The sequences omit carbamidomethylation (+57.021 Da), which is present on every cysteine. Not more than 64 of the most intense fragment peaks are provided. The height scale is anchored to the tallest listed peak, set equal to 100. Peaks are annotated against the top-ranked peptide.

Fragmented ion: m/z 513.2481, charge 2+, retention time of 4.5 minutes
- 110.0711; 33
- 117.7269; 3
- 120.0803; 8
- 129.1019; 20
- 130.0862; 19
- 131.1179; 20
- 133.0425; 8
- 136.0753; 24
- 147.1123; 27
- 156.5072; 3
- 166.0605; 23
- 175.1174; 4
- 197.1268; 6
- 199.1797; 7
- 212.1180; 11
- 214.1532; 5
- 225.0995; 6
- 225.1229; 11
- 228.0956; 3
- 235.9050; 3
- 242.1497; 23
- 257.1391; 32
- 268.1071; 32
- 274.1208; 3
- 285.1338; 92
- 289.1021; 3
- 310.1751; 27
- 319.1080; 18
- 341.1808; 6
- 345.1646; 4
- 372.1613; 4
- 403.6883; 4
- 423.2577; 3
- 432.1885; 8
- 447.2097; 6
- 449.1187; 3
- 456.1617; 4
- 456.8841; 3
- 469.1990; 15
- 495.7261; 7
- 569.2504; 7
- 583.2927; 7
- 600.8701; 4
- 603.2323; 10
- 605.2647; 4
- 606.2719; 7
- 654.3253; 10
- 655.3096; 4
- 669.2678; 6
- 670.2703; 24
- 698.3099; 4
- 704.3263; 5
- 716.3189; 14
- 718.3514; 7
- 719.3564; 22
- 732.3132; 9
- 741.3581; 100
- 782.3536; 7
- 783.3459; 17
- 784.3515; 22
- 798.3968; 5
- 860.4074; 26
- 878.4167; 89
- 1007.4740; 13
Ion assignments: imm. H (110.0711) | imm. F (120.0803) | y1-18 (129.1019) | y1-17 (130.0862) | imm. C(cam) (133.0425) | imm. Y (136.0753) | y1 (147.1123) | internal-HS (225.0995) | a2 (257.1391) | internal-CL (274.1208) | b2 (285.1338) | y2 (310.1751) | internal-SAC (319.1080) | b3 (372.1613) | y3 (423.2577) | internal-SACL (432.1885) | internal-HSAC (456.1617) | y4 (583.2927) | b5 (603.2323) | y5 (654.3253) | b6-18 (698.3099) | b6 (716.3189) | y6 (741.3581) | y7-18 (860.4074) | y7 (878.4167)
Rank 1: FHSACLYK - firm, 99%
Mods: only the fixed ones | Explained intensity: 62% | Residues the ladder does not order: none

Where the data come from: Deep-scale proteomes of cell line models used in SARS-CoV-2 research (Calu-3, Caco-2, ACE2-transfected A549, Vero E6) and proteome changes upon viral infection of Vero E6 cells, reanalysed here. Digestion protease: trypsin. These spectra were measured on Orbitrap Fusion Lumos.